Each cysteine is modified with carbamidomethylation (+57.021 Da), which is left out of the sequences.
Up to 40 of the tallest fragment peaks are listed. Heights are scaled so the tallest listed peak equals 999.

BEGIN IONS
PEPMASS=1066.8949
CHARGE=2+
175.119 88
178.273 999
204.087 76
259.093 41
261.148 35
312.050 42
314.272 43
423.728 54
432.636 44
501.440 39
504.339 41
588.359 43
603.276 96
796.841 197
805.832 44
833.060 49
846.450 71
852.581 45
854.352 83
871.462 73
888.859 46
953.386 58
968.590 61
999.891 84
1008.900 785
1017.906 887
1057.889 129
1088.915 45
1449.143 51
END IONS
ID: EES(ph)DEEEEDDEESGRLR
Posterior probability: 99%
PTMs: phosphorylation on S3 | Error: +2.3 ppm | Share of listed intensity explained: 40% | Residues whose order the peaks leave open: E8-D10, S13-L16
Interpreted peaks: 175.119 -> y1; 588.359 -> y5; 846.450 -> y7; 603.276 -> y10++; 796.841 -> y13++; 854.352 -> y14++; 259.093 -> b2; 888.859 -> y15-H3PO4++; 953.386 -> y16-H3PO4++; 1017.906 -> parent-H3PO4++; 1057.889 -> parent-H2O++

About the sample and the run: Organisms in this study: Saccharomyces cerevisiae and Homo sapiens. Sample details: extract: phosphopeptides (Fe(III)-IMAC enrichment). The data come from Orbitrap Fusion Lumos.